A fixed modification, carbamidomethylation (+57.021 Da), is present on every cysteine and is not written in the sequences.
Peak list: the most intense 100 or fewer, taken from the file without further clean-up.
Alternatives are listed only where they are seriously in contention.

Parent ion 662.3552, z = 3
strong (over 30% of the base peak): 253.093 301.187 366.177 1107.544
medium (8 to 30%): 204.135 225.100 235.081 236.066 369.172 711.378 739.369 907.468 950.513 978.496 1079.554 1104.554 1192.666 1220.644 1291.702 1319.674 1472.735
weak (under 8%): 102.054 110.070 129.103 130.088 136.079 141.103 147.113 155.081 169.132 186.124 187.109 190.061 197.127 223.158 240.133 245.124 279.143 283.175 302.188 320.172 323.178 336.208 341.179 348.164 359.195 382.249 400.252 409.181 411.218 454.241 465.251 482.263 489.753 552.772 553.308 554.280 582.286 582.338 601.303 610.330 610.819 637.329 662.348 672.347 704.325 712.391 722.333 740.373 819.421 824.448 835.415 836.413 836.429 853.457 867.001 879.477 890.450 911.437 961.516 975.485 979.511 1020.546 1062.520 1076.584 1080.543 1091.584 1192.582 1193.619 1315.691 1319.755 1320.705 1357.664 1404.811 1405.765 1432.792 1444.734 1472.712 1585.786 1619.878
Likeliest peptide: DHIPVREQEPAAEIVPGK (confident, 99%)
Calculated monoisotopic mass: 1984.0378 Da | Error: +3.0 ppm | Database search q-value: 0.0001
What each peak is: y1 = 147.113, y2 = 204.135, y3 = 301.187, y4 = 400.252, y13^2 = 712.391, y15 = 1619.878, b2 = 253.093, b3 = 366.177, b9 = 1104.554, b9^2 = 552.772, b10^2 = 601.303, b12^2 = 672.347, b13 = 1472.712, b14 = 1585.786, y1-18 = 129.103, y1-17 = 130.088, y2-18 = 186.124, y2-17 = 187.109, y3-18 = 283.175, y13-18 = 1405.765, b2-18 = 235.081, b3-18 = 348.164, a2 = 225.100, int. PG = 155.081, int. PV-28 = 169.132, int. PV = 197.127, int. PAA = 240.133, int. PAAEI = 482.263, int. PVREQ = 610.330, int. PVREQE = 739.369, imm E = 102.054, imm H = 110.070, y3 13C = 302.188, int. PVREQE 13C = 740.373

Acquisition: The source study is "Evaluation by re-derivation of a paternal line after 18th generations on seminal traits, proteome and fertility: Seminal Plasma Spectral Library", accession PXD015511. Sample source (organism): Oryctolagus cuniculus. The study asks whether 18 generations of selection for daily weight gain in a paternal rabbit line changed semen traits, the seminal plasma and sperm proteome, and fertility, by comparing two groups re-derived from vitrified embryos. These runs form a spectral library: a pool of seminal plasma from both groups, split into gel slices and run in data-dependent mode to support later SWATH quantification. Cleaved with trypsin. Spectra were acquired on TripleTOF 5600.